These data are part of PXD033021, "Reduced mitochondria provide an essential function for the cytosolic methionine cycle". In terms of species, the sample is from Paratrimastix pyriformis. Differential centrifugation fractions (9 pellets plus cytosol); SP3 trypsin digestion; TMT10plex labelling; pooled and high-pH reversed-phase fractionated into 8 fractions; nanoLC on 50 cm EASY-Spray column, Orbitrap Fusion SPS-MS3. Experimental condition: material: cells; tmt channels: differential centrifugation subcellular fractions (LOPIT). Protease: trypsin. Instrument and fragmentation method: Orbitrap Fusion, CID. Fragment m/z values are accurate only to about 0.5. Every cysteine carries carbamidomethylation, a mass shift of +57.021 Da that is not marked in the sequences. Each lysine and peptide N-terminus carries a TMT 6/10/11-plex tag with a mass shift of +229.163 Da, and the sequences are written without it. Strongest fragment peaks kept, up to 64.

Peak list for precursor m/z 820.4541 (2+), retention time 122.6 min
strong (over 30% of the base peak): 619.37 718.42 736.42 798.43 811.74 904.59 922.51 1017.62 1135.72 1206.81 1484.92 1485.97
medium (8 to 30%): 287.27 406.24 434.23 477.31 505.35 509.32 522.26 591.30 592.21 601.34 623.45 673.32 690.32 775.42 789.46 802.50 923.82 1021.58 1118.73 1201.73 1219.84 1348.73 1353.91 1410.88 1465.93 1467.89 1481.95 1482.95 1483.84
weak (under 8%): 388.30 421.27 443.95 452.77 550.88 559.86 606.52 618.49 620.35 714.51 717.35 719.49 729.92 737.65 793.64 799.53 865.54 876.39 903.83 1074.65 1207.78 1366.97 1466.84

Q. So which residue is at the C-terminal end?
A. R = arginine.

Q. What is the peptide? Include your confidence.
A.
1. GFANVGEITTFVR (0.99)

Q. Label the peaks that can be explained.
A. y3 (421.27) | y4 (522.26) | y5 (623.45) | y6 (736.42) | y7 (865.54) | y8 (922.51) | y9 (1021.58) | y10 (1135.72) | y11 (1206.81) | y12 (1353.91) | b1 (287.27) | b2 (434.23) | b3 (505.35) | b4 (619.37) | b5 (718.42) | b6 (775.42) | b7 (904.59) | b8 (1017.62) | b9 (1118.73) | b10 (1219.84) | b11 (1366.97) | b12 (1465.93) | y5-NH3 (606.52) | b4-H2O (601.34) | b10-H2O (1201.73) | b11-H2O (1348.73) | a2 (406.24) | a3 (477.31) | a4 (591.30) | a5 (690.32) | parent-H2O^2 (811.74) | b4 M+1 (620.35) | y11 M+1 (1207.78) | b12 M+1 (1466.84)

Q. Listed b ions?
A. b1, b2, b3, b4, b5, b6, b7, b8, b9, b10, b11 and b12.

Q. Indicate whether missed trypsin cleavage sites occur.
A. No missed sites.

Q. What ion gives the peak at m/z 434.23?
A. What appears at m/z 434.23 is b2, namely the first 2 residues (GF), charge 1+.

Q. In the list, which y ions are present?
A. y3, y4, y5, y6, y7, y8, y9, y10, y11 and y12.